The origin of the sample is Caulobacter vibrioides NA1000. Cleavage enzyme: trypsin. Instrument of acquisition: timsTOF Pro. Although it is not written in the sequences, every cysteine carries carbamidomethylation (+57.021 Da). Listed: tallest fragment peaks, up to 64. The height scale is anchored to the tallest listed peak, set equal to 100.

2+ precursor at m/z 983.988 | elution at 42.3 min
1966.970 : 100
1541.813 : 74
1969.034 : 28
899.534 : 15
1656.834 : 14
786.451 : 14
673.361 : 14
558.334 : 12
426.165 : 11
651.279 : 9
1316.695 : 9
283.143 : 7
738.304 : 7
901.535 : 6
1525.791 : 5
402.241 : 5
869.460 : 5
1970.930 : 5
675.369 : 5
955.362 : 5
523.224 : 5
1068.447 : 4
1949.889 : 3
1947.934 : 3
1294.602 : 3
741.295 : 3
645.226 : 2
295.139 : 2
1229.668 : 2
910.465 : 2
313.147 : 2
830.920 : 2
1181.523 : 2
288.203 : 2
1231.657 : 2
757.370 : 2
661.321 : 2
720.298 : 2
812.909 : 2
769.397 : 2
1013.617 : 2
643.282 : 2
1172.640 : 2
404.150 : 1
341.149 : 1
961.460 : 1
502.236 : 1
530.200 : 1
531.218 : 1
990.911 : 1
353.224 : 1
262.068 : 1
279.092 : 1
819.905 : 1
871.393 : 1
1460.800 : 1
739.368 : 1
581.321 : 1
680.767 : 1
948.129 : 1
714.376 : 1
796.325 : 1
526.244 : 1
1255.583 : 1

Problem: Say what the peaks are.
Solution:
- y_2, 288.203
- y_3, 402.241
- y_5, 558.334
- y_6, 673.361
- y_7, 786.451
- y_8, 899.534
- y_10, 1172.640
- y_11, 1229.668
- y_12, 1316.695
- y_14, 1541.813
- y_15, 1656.834
- y_16++, 910.465
- b_3, 426.165
- b_4, 523.224
- b_5, 651.279
- b_6, 738.304
- b_8, 955.362
- b_9, 1068.447
- b_10, 1181.523
- b_11, 1294.602
- y_13-NH3++, 714.376
- y_15-H2O++, 819.905
- b_6-H2O, 720.298
- a_2, 283.143
- parent, 1966.970
- internal-PQSGC, 530.200
- internal-PQSGCI, 643.282

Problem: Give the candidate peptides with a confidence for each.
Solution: FYDPQSGCILLDGVNLR, probability 0.99